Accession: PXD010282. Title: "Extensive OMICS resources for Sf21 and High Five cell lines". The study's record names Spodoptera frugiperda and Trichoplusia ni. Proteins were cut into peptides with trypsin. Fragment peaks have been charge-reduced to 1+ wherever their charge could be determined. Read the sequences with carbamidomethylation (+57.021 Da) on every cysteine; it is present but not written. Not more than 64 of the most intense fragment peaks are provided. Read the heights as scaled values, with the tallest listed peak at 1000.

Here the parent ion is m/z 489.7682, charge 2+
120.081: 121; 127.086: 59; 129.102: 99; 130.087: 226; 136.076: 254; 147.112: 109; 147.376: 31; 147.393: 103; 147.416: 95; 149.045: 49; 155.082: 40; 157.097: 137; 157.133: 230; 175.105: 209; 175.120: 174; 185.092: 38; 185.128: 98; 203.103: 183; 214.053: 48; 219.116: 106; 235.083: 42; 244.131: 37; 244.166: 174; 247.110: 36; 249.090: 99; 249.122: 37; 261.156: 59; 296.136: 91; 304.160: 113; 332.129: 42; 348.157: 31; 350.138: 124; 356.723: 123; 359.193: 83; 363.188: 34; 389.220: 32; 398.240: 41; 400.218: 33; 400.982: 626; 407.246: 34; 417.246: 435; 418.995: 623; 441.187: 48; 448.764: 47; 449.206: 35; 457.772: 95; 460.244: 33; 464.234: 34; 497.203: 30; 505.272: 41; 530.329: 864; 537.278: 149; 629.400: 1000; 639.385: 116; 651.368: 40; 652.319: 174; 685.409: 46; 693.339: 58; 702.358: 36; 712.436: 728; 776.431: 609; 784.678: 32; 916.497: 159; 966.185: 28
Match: TTM(ox)VILER
How sure: 99%
Modified residues: oxidation on M3
Formula: C41H75N11O14S
Calculated monoisotopic mass: 977.5216 Da
Mass error: +0.3 ppm
Precursor neutral mass: 977.522 Da
Assignments:
120.081: 121 = none; 127.086: 59 = none; 129.102: 99 = none; 130.087: 226 = none; 136.076: 254 = none; 147.112: 109 = none; 147.376: 31 = none; 147.393: 103 = none; 147.416: 95 = none; 149.045: 49 = none; 155.082: 40 = none; 157.097: 137 = none; 157.133: 230 = none; 175.105: 209 = a2; 175.120: 174 = y1; 185.092: 38 = b2-H2O; 185.128: 98 = none; 203.103: 183 = b2; 214.053: 48 = none; 219.116: 106 = none; 235.083: 42 = none; 244.131: 37 = none; 244.166: 174 = none; 247.110: 36 = none; 249.090: 99 = none; 249.122: 37 = none; 261.156: 59 = none; 296.136: 91 = none; 304.160: 113 = y2; 332.129: 42 = b3-H2O; 348.157: 31 = int. TM(ox)V; 350.138: 124 = b3; 356.723: 123 = none; 359.193: 83 = none; 363.188: 34 = none; 389.220: 32 = none; 398.240: 41 = none; 400.218: 33 = y3-NH3; 400.982: 626 = none; 407.246: 34 = none; 417.246: 435 = y3; 418.995: 623 = none; 441.187: 48 = none; 448.764: 47 = none; 449.206: 35 = b4; 457.772: 95 = precursor-CH4SO^2; 460.244: 33 = none; 464.234: 34 = none; 497.203: 30 = none; 505.272: 41 = none; 530.329: 864 = y4; 537.278: 149 = none; 629.400: 1000 = y5; 639.385: 116 = none; 651.368: 40 = none; 652.319: 174 = none; 685.409: 46 = none; 693.339: 58 = none; 702.358: 36 = none; 712.436: 728 = y6-CH4SO; 776.431: 609 = y6; 784.678: 32 = none; 916.497: 159 = none; 966.185: 28 = none